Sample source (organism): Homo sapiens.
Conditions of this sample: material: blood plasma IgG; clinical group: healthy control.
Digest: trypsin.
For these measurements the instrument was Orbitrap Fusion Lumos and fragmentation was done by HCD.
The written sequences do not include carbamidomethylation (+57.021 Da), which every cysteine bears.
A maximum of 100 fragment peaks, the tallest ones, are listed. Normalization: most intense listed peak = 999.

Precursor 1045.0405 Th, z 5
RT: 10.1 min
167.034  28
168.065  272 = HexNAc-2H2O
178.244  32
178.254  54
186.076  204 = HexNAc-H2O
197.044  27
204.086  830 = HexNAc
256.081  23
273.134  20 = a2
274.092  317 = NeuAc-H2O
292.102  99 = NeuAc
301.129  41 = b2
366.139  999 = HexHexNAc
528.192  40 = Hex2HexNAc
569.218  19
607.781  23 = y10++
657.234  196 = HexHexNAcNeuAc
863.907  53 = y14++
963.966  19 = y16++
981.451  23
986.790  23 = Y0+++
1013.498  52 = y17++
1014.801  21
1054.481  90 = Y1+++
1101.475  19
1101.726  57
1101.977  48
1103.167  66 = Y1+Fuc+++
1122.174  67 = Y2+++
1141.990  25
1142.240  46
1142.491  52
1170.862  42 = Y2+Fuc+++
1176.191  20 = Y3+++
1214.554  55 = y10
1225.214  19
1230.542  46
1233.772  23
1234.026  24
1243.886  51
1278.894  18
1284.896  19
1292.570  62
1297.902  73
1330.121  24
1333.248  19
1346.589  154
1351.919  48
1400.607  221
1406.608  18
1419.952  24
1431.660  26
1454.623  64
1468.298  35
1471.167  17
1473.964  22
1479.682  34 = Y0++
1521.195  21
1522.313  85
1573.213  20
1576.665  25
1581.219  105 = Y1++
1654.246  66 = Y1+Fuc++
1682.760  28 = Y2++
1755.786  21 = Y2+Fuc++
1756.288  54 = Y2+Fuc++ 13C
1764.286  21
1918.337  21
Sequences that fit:
  HYTN[+2262.8143]SSQDVTVPCRVPPPPPCCHPR (0.90)
Modifications: an N-glycan of composition HexNAc5Hex5Fuc1NeuAc1 on N4; Error: +0.7 ppm; Matched intensity: 70%; Bonds covered: 5 of 24; Neutral mass: 5220.166 Da